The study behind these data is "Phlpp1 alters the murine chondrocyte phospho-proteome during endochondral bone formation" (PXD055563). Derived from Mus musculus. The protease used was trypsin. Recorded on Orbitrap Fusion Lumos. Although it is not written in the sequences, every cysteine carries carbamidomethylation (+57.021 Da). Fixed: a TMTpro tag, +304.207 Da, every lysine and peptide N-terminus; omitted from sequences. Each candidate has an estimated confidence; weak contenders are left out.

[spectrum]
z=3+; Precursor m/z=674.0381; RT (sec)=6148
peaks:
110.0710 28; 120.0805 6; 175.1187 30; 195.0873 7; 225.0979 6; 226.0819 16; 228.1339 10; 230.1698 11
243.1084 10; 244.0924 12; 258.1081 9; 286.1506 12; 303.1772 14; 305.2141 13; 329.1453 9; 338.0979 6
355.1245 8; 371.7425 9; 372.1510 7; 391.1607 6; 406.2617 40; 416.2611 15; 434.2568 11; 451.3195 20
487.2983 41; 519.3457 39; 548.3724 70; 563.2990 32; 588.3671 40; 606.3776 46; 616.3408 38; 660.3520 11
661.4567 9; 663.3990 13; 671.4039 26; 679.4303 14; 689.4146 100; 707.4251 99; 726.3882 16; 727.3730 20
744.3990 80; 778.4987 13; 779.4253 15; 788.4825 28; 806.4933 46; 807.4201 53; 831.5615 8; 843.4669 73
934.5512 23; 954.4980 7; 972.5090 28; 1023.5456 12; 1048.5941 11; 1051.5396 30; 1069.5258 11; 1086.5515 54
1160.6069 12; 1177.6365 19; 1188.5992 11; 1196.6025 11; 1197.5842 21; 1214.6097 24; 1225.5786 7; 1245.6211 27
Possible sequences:
- TLSTVQNEVQEALQR: secure
Molecular formula: C79[13C]7H147N23[15N]2O30; Share of listed intensity explained: 72%; Bond coverage: 14 of 14; From protein: Nucleoprotein TPR (Tpr, F6ZDS4); Neutral mass: 2019.092 Da
Fragment ions: 175.1187: y1; 226.0819: int NE-H2O; 228.1339: int VQ; 243.1084: int QN; 244.0924: int NE; 258.1081: int QE; 286.1506: y2-NH3; 303.1772: y2; 305.2141: cleaved tag; 329.1453: int QEA; 372.1510: int QNE; 406.2617: b1; 416.2611: y3; 487.2983: y4; 519.3457: b2; 588.3671: b3-H2O; 606.3776: b3; 616.3408: y5; 679.4303: a4; 689.4146: b4-H2O; 707.4251: b4; 726.3882: y6-H2O; 727.3730: y6-NH3; 744.3990: y6; 778.4987: a5; 788.4825: b5-H2O; 806.4933: b5; 843.4669: y7; 934.5512: b6; 954.4980: y8-H2O; 972.5090: y8; 1048.5941: b7; 1069.5258: y9-NH3; 1086.5515: y9; 1160.6069: b8-NH3; 1177.6365: b8; 1196.6025: y10-H2O; 1197.5842: y10-NH3; 1214.6097: y10